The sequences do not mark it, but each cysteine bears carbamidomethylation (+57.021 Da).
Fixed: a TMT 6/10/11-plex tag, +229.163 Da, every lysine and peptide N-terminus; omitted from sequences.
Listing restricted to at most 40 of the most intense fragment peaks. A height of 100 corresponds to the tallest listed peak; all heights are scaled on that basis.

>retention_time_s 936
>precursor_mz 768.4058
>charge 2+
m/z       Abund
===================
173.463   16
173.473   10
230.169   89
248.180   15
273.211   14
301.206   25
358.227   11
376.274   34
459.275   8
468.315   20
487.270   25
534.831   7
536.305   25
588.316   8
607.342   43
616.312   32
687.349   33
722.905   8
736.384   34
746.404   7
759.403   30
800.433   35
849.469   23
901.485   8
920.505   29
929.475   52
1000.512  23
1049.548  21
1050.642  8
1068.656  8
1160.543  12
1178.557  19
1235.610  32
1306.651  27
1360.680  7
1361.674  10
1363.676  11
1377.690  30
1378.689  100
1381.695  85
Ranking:
1) AGEEALEACK (prob. 99%)
Modified residues: only the fixed ones
Chemical formula: C59[13C]8H112N14[15N]2O22S
Theoretical neutral mass: 1534.8067 Da
Mass error: -6.3 ppm
Explained intensity: 63%
Bond coverage: 9 of 9
Protein match: Molybdopterin synthase catalytic subunit (cnxH, G0S1M5)
Residues: 133-142
Neutral mass: 1534.797 Da
Residues whose order the peaks leave open: none
Matched peaks: 230.169: whole tag, 929.475: b7, 607.342: y3, 800.433: b6, 376.274: y1, 736.384: y4, 687.349: b5, 616.312: b4, 1235.610: y9, 759.403: parent-H2O^2, 920.505: y6, 301.206: b1, 536.305: y2, 487.270: b3, 1000.512: b8, 849.469: y5, 1049.548: y7, 273.211: a1, 1160.543: b9, 358.227: b2, 588.316: a4, 459.275: a3, 901.485: a7

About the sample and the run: Organism: Thermochaetoides thermophila. The sample: strain: CGMCC 3.17990; material: mycelium; medium: CCM medium; time: 3 days growth; temperature: 30, 50 and 55 °C mixed in one TMT set; fraction: 2. The digestion used trypsin. Spectra were recorded on Q Exactive Plus using HCD fragmentation.